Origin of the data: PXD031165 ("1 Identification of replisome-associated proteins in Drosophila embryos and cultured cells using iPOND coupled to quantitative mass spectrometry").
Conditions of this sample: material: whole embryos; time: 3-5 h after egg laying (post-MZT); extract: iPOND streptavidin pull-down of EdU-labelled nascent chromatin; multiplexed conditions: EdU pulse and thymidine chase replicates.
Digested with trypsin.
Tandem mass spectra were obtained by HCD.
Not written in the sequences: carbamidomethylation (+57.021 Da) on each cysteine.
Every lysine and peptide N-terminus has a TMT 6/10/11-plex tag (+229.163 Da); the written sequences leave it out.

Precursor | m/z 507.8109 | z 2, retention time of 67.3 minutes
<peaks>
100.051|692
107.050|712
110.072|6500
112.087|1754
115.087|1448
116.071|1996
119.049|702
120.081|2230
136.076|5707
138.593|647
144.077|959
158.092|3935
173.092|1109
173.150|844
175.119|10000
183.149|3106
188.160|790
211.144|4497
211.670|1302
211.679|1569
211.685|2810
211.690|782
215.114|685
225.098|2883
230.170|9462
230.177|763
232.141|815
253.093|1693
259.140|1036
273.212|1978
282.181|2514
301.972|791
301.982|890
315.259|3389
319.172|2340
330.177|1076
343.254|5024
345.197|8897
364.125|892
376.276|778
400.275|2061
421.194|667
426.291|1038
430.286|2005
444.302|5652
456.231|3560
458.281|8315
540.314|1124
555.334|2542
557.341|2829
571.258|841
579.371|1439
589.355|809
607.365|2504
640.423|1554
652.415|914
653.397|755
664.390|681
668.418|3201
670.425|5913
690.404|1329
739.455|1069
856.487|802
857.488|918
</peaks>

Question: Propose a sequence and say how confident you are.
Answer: DLPLATR
Chance of being right: 99%

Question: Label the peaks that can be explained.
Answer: 112.087: immonium R-NH3, 158.092: y1-NH3, 175.119: y1, 230.170: tag ion, 259.140: y2-NH3, 282.181: int(PLA), 330.177: y3-NH3, 345.197: b1, 430.286: a2, 458.281: b2, 540.314: y5-NH3, 555.334: b3, 557.341: y5, 640.423: a4, 652.415: y6-H2O, 653.397: y6-NH3, 668.418: b4, 670.425: y6, 739.455: b5